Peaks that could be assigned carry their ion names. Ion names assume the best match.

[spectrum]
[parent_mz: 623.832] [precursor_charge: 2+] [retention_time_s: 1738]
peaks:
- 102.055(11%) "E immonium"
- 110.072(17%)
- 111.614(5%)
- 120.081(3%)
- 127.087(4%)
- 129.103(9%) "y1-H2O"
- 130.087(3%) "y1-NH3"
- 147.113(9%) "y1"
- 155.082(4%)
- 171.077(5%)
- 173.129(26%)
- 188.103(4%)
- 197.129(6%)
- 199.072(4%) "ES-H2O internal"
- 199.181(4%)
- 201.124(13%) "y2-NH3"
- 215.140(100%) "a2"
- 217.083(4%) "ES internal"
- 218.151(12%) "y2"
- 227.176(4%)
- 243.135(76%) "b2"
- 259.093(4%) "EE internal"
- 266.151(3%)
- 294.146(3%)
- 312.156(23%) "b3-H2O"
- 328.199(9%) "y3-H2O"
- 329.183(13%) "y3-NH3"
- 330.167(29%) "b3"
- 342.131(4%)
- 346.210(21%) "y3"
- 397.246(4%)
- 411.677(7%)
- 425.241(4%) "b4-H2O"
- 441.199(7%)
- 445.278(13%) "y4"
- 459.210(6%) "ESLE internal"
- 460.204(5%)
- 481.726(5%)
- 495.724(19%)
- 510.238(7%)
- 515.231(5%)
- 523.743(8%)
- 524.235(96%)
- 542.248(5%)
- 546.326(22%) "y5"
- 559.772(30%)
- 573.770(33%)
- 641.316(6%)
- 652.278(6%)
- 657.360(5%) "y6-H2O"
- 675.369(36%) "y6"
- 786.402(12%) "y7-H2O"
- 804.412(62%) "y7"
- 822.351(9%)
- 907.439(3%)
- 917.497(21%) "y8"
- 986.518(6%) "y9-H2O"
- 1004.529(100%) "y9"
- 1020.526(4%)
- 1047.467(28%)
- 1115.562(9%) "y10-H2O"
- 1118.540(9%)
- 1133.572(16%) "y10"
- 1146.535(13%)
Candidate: LESLEETVQAK
Confidence: firm, 99%
Runners-up: nothing close
Elemental formula: C53H91N13O21
Monoisotopic mass: 1245.6452 Da
Backbone bonds with an ion: 10 of 10
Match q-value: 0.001
Precursor neutral mass: 1245.649 Da
Residues the ladder does not order: none

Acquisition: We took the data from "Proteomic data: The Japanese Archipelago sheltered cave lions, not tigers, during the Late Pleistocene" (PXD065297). Conditions of this sample: organism: Panthera tigris; material: bone; setting: modern museum specimen; extract: ammonium bicarbonate extraction, trypsin digestion. The proteins underwent trypsin digestion. Measured on Orbitrap Exploris 480 (HCD).